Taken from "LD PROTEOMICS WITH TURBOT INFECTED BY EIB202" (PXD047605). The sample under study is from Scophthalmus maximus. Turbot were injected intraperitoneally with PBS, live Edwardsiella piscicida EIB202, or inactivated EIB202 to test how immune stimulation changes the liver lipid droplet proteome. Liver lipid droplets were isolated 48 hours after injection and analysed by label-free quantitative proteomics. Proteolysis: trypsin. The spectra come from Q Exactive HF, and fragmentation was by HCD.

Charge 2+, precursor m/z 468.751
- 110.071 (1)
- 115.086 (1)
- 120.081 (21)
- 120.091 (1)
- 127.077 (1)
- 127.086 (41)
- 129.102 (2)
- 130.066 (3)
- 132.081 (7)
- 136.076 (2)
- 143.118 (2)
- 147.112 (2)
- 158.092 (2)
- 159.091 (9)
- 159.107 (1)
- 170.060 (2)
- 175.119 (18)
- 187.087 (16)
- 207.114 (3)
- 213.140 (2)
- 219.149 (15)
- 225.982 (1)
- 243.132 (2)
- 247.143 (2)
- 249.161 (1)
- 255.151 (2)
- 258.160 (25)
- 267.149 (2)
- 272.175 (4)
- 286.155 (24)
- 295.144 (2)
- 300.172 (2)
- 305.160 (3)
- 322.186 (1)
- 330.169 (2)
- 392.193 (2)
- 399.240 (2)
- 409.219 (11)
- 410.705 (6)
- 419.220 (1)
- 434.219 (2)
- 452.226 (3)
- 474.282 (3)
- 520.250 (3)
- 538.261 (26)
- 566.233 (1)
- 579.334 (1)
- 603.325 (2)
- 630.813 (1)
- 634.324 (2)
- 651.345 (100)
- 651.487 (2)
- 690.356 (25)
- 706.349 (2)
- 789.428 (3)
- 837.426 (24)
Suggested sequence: VWLESFR, 99%
Modifications: none
Elemental formula: C45H65N11O11
Calculated mass: 935.4865 Da
Cleavages seen: 6 of 6
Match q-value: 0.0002
Assigned peaks: imm(F) = 120.081, y1-NH3 = 158.092, imm(W) = 159.091, y1 = 175.119, int(LE) = 243.132, a2 = 258.160, int(WL-CO) = 272.175, b2 = 286.155, int(WL) = 300.172, y2-NH3 = 305.160, y2 = 322.186, y3-NH3 = 392.193, b3 = 399.240, y3 = 409.219, y6-NH3²⁺ = 410.705, y6²⁺ = 419.220, y4-H2O = 520.250, y4 = 538.261, y5-NH3 = 634.324, y5 = 651.345, y6 = 837.426